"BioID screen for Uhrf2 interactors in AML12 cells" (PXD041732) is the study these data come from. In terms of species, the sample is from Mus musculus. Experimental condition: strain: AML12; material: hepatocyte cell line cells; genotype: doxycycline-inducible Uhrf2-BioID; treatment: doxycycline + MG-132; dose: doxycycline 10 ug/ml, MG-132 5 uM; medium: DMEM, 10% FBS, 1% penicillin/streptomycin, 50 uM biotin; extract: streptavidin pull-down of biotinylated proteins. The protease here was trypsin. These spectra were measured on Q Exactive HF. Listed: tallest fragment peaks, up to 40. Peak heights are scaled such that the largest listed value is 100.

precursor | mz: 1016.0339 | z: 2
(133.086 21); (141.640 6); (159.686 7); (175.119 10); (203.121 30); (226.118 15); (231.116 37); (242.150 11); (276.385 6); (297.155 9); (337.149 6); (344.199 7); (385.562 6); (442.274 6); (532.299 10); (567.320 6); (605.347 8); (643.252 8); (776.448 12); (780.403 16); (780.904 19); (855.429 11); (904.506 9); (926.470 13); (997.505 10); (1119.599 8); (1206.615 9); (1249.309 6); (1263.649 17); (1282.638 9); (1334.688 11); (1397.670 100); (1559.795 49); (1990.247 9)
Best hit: MVLQPQAGSSQGASSGLSVVK
Probability: 90%
Mods: none; Formula: C85H147N25O30S; Precursor error: +3.3 ppm; Explained intensity: 43%; Cleavages seen: 8 of 20; Protein match: Chromodomain-helicase-DNA-binding protein 8 (Chd8, Q09XV5); Taxon: Mus musculus; Precursor neutral mass: 2030.053 Da
Peak assignments: 776.448 y_8, 904.506 y_10, 1119.599 y_12, 1263.649 y_14, 1334.688 y_15, 1559.795 y_17, 780.403 y_17²⁺, 231.116 b_2, 344.199 b_3, 203.121 a_2, 297.155 PQA internal, 780.904 y_17²⁺ M+1